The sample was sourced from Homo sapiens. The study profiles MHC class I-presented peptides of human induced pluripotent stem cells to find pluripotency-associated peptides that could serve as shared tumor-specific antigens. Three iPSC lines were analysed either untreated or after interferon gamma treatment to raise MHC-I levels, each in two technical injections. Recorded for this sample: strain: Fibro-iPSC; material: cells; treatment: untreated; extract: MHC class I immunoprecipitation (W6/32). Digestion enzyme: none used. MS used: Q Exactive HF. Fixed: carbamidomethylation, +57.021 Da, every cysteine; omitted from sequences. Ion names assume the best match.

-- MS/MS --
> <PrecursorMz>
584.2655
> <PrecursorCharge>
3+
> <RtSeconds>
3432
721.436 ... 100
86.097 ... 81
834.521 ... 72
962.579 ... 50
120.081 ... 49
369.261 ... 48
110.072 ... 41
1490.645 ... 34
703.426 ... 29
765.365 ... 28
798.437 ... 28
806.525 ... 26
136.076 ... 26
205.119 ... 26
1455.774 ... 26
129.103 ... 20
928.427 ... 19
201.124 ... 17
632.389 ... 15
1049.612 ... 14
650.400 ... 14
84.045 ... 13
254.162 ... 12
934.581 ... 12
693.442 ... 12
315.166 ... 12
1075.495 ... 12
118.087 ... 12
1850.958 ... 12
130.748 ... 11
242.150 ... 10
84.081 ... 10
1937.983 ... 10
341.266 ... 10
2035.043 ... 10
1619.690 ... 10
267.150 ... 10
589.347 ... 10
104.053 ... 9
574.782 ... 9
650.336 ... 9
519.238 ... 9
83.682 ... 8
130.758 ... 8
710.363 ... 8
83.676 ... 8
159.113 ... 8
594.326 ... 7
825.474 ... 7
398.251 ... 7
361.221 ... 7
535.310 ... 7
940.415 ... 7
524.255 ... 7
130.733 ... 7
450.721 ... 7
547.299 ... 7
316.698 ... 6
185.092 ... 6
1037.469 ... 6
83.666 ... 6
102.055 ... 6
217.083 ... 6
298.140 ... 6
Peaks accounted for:
L/I immonium	86.097
F immonium	120.081
H immonium	110.072
b11	1490.645
b6	765.365
Y immonium	136.076
b7	928.427
E-18 immonium	84.045
b8	1075.495
b12	1619.690
b5	650.336
b3	398.251
b4	535.310
E immonium	102.055
Suggested sequence: RQLHDDYFYHDEL
Estimated confidence: 99%
Mods: none; Elemental formula: C79H107N21O25; Explained intensity: 30%; Bond coverage: 8 of 12; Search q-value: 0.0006; Protein: Reticulocalbin-2 (RCN2, Q14257); Residues: 305-317; Protein's organism: Homo sapiens